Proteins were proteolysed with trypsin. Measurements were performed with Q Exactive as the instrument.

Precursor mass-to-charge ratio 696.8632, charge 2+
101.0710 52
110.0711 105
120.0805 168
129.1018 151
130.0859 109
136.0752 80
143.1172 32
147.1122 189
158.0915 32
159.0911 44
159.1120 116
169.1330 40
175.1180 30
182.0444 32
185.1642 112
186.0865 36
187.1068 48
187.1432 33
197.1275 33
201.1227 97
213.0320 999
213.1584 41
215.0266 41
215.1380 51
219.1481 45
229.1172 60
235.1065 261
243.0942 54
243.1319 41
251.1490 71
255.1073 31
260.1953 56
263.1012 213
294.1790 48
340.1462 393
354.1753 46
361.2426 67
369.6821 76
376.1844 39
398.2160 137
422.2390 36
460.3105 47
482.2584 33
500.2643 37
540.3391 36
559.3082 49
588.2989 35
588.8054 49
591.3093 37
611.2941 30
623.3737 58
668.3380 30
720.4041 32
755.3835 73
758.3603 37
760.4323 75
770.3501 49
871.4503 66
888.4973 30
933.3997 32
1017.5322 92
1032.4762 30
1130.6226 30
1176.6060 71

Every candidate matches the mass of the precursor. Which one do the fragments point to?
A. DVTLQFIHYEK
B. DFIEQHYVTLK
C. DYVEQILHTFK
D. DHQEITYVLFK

Best fit: B

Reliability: 99%
Annotated peaks:
m/z 101.0710: Imm-Q
m/z 110.0711: Imm-H
m/z 120.0805: Imm-F
m/z 129.1018: y1-H2O
m/z 130.0859: y1-NH3
m/z 136.0752: Imm-Y
m/z 147.1122: y1
m/z 235.1065: a2
m/z 260.1953: y2
m/z 263.1012: b2
m/z 361.2426: y3
m/z 376.1844: b3
m/z 460.3105: y4
m/z 500.2643: y8-H2O 2+
m/z 623.3737: y5
m/z 760.4323: y6
m/z 770.3501: b6
m/z 888.4973: y7
m/z 933.3997: b7
m/z 1017.5322: y8
m/z 1032.4762: b8
m/z 1130.6226: y9